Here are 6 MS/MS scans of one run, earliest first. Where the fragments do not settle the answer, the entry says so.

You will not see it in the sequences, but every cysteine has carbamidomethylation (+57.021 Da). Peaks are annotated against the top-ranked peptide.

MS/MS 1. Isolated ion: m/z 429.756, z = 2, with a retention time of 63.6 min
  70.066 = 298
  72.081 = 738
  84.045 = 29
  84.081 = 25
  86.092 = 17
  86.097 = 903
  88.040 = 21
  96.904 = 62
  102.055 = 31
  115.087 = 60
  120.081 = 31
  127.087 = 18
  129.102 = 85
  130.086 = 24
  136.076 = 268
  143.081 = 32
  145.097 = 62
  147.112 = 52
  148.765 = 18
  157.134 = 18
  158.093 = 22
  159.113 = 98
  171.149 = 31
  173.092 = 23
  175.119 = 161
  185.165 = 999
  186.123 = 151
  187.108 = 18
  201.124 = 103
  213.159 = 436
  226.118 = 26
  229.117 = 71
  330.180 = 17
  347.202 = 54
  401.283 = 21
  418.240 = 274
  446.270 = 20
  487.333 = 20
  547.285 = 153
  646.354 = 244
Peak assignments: 175.119 y1 | 347.202 y3 | 418.240 y4 | 547.285 y5 | 646.354 y6 | 213.159 b2 | 158.093 y1-NH3 | 330.180 y3-NH3 | 185.165 a2 | 115.087 AA-CO internal | 143.081 AA internal | 145.097 AT-CO internal | 173.092 AT internal | 201.124 VE-CO internal | 229.117 VE internal | 72.081 imm V | 84.045 imm E-H2O | 86.097 imm L/I | 102.055 imm E
Suggested sequence: LVVEAATR
How sure: 98%
Modifications: none
Order taken from the database: L1-V2, A6-T7

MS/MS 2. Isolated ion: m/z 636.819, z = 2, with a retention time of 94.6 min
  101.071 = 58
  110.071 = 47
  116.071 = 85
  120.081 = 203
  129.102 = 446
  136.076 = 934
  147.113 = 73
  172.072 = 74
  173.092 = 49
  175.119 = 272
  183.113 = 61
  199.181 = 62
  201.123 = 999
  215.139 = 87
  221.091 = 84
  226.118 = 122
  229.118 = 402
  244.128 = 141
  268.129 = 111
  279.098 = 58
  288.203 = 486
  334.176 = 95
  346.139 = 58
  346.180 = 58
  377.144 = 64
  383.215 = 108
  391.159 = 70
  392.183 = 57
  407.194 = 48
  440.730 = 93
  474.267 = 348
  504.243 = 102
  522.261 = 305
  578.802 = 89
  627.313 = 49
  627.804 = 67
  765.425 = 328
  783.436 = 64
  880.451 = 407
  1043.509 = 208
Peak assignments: 175.119 y1 | 288.203 y2 | 474.267 y4 | 765.425 y6 | 383.215 y6++ | 880.451 y7 | 440.730 y7++ | 1043.509 y8 | 522.261 y8++ | 578.802 y9++ | 229.118 b2 | 392.183 b3 | 201.123 a2 | 627.313 precursor-H2O++ | 627.804 precursor-NH3++ | 221.091 YG internal | 244.128 DK internal | 279.098 YD internal | 407.194 YDK internal | 136.076 imm Y
Suggested sequence: DLYDKYGELR via the M+1 peak
How sure: 99%
Modifications: none
Order taken from the database: K5-Y6, G7-E8

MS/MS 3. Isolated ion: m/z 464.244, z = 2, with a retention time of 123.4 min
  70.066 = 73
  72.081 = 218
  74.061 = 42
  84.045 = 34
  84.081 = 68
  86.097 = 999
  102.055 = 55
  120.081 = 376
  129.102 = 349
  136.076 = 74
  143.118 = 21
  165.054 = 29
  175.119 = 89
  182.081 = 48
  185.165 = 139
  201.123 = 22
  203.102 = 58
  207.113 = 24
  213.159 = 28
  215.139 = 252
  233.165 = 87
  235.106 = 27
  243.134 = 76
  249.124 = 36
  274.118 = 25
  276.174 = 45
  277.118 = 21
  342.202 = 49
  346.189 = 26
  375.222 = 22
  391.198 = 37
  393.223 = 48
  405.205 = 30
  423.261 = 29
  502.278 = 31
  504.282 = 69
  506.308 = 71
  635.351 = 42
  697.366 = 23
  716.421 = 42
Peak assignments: none made
Suggested sequence: no confident match

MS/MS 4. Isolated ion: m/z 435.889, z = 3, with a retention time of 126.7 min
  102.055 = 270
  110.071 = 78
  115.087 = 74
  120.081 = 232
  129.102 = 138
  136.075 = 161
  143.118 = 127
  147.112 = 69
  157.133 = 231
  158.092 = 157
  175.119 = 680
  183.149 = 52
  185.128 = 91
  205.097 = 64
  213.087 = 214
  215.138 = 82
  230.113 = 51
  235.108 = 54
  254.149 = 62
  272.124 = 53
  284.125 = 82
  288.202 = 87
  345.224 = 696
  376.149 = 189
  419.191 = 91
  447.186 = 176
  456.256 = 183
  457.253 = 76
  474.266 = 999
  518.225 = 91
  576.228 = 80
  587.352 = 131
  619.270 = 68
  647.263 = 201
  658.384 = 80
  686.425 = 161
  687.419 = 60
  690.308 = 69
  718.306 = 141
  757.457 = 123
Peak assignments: 175.119 y1 | 288.202 y2 | 345.224 y3 | 474.266 y4 | 587.352 y5 | 658.384 y6 | 284.125 b3 | 447.186 b4 | 518.225 b5 | 647.263 b6 | 718.306 b7 | 158.092 y1-NH3 | 456.256 y4-H2O | 419.191 a4 | 619.270 a6 | 690.308 a7 | 157.133 AI-CO internal | 185.128 AI internal | 213.087 PD internal | 235.108 YA internal | 272.124 AEA internal | 376.149 PDY internal | 576.228 PDYAE internal | 102.055 imm E | 136.075 imm Y
Suggested sequence: APDYAEAIEGIR via the M+1 peak
How sure: 99%
Modifications: none
Order taken from the database: A1-D3

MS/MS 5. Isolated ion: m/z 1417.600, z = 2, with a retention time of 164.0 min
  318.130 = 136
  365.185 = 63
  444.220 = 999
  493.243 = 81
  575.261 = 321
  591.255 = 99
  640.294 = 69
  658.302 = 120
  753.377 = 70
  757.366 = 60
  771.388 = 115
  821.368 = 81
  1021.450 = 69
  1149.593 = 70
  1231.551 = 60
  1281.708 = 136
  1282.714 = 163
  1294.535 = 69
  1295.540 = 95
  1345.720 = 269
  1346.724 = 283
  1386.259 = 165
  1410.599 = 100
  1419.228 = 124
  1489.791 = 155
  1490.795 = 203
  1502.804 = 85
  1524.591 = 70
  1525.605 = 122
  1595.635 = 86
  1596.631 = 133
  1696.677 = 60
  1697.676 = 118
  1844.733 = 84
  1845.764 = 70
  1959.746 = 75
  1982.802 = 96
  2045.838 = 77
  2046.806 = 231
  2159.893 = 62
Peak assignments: none made
Suggested sequence: no reliable match

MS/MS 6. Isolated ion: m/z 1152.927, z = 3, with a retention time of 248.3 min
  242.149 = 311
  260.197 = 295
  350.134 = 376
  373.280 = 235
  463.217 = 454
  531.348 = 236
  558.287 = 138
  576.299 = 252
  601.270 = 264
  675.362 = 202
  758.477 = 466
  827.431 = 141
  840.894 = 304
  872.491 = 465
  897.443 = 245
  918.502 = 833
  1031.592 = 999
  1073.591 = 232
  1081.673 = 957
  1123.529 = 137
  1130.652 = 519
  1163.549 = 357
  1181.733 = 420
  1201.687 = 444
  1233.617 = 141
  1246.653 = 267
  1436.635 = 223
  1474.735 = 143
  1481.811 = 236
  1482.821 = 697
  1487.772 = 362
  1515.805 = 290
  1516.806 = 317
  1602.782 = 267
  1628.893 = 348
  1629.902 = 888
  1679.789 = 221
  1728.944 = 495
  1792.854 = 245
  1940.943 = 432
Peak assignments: 260.197 y2 | 373.280 y3 | 531.348 y5 | 758.477 y8 | 918.502 y9 | 1031.592 y10 | 1130.652 y11 | 1201.687 y12 | 1515.805 y15 | 242.149 b3 | 1233.617 b11 | 1679.789 b15 | 1792.854 b16 | 1516.806 y15 13C
Suggested sequence: AGILETSFREETETDLFGEQAVLCGGLSALIK via the M+2 peak
How sure: 85%
Also possible: something unlisted, probability 15%
Modifications: only the fixed ones
Order taken from the database: A1-I3, L4-E11, T12-D15, G18-Q20, G25-L27, S28-A29, I31-K32

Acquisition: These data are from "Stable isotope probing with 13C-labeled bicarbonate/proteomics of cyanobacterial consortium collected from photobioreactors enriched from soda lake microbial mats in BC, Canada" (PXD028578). Experimental condition: organism: cyanobacterial consortium (Candidatus Phormidium alkaliphilum with heterotrophic bacteria); material: cell pellet; treatment: 13C-bicarbonate (2% 13C); setting: stirred photobioreactor, 16:8 h light:dark. Digestion: trypsin. Fragment spectra were generated by HCD and measured on Q Exactive.